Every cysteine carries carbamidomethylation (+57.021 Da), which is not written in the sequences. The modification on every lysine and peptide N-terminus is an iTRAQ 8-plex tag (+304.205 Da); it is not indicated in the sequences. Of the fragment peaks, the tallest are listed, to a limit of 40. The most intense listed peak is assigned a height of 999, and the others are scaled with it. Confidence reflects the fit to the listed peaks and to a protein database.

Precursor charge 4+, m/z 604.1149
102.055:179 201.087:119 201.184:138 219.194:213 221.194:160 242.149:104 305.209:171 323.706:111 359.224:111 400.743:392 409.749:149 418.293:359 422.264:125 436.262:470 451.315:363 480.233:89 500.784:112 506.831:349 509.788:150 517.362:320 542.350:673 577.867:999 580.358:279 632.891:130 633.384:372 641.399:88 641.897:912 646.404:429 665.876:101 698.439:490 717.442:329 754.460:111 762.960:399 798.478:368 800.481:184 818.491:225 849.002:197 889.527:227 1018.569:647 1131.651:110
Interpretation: LVEATAELQAAKEK, 99%
Theoretical neutral mass: 2412.4356 Da
Share of listed intensity explained: 78%
Bond coverage: 13 of 13
Source protein: EH domain-containing protein (PTTT1_LOCUS121, A0A8J9RY42)
Taxon: Phaeodactylum tricornutum
Precursor neutral mass: 2412.430 Da
Order taken from the database: none
Fragment assignments: 451.315 (y1), 580.358 (y2), 506.831 (y3++), 542.350 (y4++), 577.867 (y5++), 641.897 (y6++), 698.439 (y7++), 762.960 (y8++), 798.478 (y9++), 849.002 (y10++), 418.293 (b1), 517.362 (b2), 646.404 (b3), 717.442 (b4), 818.491 (b5), 889.527 (b6), 1018.569 (b7), 1131.651 (b8), 632.891 (y6-H2O++), 633.384 (y6-NH3++), 800.481 (b5-H2O), 201.087 (int(EA)), 242.149 (int(LQ)), 102.055 (E immonium), 305.209 (whole tag)

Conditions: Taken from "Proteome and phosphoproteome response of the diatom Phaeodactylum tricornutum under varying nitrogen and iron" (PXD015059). Sample: Phaeodactylum tricornutum. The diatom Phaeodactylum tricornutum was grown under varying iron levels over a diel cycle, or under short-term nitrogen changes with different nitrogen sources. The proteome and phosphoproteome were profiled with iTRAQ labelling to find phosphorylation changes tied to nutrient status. The sample: material: cells. Digestion enzyme: trypsin. Tandem mass spectra were obtained on LTQ Orbitrap Velos.